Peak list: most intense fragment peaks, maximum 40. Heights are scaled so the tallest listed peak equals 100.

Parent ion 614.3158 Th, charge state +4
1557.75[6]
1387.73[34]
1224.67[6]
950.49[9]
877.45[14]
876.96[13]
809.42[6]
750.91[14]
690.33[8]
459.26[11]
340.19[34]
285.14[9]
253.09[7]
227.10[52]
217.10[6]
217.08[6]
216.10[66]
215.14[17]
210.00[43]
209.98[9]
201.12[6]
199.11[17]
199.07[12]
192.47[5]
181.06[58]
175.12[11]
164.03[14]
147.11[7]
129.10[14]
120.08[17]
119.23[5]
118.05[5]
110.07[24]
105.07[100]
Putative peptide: SQPELFHDLPLEEVIGDRFGR (confidence 90%)
Modified residues: none
Molecular formula: C110H168N30O34
Monoisotopic mass: 2453.2339 Da
Source protein: DNA topoisomerase 4 subunit A (parC, Q45066)
Position in protein: 2-22
Protein's organism: Bacillus subtilis
Stretches of unproven order: S1-Q2, P3-L5, H7-D8, P10-G20
Fragment ions:
b2: 216.10
int. PEL: 340.19
y12: 1387.73
imm. H: 110.07
imm. F: 120.08
y13^2: 750.91
y15^2: 876.96
b2-17: 199.07
y1: 175.12
y16^2: 950.49
y6-17: 690.33
b2 M+1: 217.10

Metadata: Sample source (organism): Bacillus subtilis subsp. subtilis str. 168. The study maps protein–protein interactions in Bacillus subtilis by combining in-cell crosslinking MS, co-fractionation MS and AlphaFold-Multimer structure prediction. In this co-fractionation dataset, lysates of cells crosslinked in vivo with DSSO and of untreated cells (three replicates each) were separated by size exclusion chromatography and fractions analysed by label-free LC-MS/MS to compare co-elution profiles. For digestion, trypsin was used. Acquired on Q Exactive.